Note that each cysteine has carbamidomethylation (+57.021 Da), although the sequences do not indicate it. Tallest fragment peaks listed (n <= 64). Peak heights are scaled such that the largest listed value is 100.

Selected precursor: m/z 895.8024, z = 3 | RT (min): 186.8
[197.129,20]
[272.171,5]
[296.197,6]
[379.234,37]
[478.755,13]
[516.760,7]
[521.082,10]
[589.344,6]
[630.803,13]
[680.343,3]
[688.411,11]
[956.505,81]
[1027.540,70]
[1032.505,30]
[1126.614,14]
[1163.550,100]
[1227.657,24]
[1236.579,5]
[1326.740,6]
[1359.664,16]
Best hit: HGPLALVDNDMPVVTVAPNNELLEK
Conf.: highly likely, 90%
Modified residues: none; Monoisotopic mass: 2684.3844 Da; Explained intensity: 88%; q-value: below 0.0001; Protein: Glutamine--fructose-6-phosphate aminotransferase [isomerizing] (glmS, Q88BX8); Location: 507-531; Organism: Pseudomonas putida
Identified fragments: 956.505 (y8), 478.755 (y8^2), 1027.540 (y9), 1126.614 (y10), 1227.657 (y11), 1326.740 (y12), 589.344 (b6), 688.411 (b7), 1032.505 (b10), 516.760 (b10^2), 1163.550 (b11), 630.803 (b12^2), 1359.664 (b13), 680.343 (b13^2), 197.129 (int. PV), 296.197 (int. PVV)

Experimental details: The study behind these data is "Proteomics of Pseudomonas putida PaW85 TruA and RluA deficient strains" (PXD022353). Organism(s): Pseudomonas putida KT2440. The peptides result from digestion with trypsin. Data acquired on LTQ Orbitrap XL.